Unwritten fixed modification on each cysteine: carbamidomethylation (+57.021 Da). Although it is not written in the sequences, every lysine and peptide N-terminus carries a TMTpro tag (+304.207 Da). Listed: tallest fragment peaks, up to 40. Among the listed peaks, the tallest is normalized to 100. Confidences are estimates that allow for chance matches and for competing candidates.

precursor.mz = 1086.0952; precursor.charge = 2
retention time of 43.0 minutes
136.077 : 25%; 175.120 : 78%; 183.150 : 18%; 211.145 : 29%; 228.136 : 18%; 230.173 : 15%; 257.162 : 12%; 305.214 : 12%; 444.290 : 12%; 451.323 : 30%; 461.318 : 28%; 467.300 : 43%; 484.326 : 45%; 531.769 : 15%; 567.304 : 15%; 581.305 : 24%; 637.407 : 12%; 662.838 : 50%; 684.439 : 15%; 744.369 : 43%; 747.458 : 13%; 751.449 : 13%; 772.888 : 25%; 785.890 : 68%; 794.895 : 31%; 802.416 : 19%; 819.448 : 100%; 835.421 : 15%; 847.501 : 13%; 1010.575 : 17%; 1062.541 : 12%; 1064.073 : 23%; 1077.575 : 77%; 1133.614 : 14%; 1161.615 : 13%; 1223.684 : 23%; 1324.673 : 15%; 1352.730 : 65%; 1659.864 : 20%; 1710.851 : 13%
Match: RGWDENVYYTVPLVR
Match confidence: high, 90%
Modified residues: only the fixed ones | Formula: C94[13C]7H152N24[15N]2O27 | Error: +12.1 ppm | Cleavages seen: 10 of 14 | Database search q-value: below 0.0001 | Protein: Protein NipSnap homolog 1 (Nipsnap1, O55125) | Residues: 254-268 | Observed mass: 2170.176 Da | Residues whose order the peaks leave open: G2-D4, P12-V14
Interpreted peaks: 175.120 = y1, 484.326 = y4, 684.439 = y6, 847.501 = y7, 1010.575 = y8, 1223.684 = y10, 1352.730 = y11, 1710.851 = y14, 461.318 = b1, 819.448 = b4, 1062.541 = b6, 581.305 = b7^2+, 1324.673 = b8, 662.838 = b8^2+, 744.369 = b9^2+, 794.895 = b10^2+, 257.162 = y2-NH3, 467.300 = y4-NH3, 802.416 = b4-NH3, 785.890 = b10-H2O^2+, 835.421 = b11-H2O^2+, 1077.575 = precursor-NH3^2+, 183.150 = int PL-CO, 211.145 = int PL, 136.077 = immonium Y, 305.214 = tag ion

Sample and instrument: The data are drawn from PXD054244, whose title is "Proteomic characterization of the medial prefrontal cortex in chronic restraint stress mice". The sample analysed here came from Mus musculus. Sample details: material: medial prefrontal cortex. The protein sample was treated with trypsin for digestion. Which instrument? Orbitrap Fusion Lumos.